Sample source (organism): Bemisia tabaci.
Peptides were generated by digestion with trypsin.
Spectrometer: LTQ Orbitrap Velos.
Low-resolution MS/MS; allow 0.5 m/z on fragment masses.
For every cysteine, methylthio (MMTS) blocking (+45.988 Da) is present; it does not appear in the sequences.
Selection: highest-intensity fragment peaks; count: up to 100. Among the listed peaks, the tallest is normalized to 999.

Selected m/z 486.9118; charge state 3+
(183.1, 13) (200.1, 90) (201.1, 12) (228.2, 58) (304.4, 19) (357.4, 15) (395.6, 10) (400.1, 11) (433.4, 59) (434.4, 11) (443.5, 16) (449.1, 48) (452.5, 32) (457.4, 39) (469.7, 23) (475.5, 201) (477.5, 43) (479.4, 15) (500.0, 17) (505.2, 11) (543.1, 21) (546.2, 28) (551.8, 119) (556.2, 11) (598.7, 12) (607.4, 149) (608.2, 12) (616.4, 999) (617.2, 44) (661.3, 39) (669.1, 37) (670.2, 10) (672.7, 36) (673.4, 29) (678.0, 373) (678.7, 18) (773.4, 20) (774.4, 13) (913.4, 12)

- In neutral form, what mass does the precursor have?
  Result 1457.714 Da; calc: (m/z − 1.00728) × 3.

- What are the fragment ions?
  200.1 (a_2) | 228.2 (b_2) | 433.4 (y_3) | 434.4 (y_3+i) | 452.5 (y_7(2+)) | 457.4 (b_8(2+)) | 546.2 (y_4) | 551.8 (y_9(2+)) | 607.4 (y_10-H2O(2+)) | 616.4 (y_10(2+)) | 661.3 (y_5)

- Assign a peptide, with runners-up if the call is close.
  - NLEQANKDLEER: 0.99

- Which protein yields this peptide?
  Tropomyosin (BEMITA_LOCUS3839, A0A9P0F0H2), residues 63 to 74; number of other genes with the same peptide: 1.

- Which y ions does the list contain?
  y3, y4, y5, y7, y9 and y10.